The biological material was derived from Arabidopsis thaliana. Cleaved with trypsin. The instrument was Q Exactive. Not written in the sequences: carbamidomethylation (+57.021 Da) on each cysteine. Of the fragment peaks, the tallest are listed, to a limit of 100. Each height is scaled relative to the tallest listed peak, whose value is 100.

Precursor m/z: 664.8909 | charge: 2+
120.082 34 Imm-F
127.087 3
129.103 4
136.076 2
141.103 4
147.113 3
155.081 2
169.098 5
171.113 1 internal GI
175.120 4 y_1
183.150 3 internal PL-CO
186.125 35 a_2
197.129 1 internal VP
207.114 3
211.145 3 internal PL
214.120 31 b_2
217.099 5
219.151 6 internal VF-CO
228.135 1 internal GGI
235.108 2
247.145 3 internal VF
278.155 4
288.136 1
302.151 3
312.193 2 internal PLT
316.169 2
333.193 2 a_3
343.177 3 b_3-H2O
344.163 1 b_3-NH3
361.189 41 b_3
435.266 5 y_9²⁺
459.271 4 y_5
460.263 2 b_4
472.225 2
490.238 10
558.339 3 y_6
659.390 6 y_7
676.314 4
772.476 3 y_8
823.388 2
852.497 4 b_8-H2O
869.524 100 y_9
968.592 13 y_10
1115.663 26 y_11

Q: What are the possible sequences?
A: NVFVPLTVGGGIR
Confidence in the match: 0.99
Not ruled out: none

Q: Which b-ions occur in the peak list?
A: b2, b3 and b4.

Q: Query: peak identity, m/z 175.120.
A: The signal at m/z 175.120 corresponds to y_1, namely the last residue (R), charge 1+.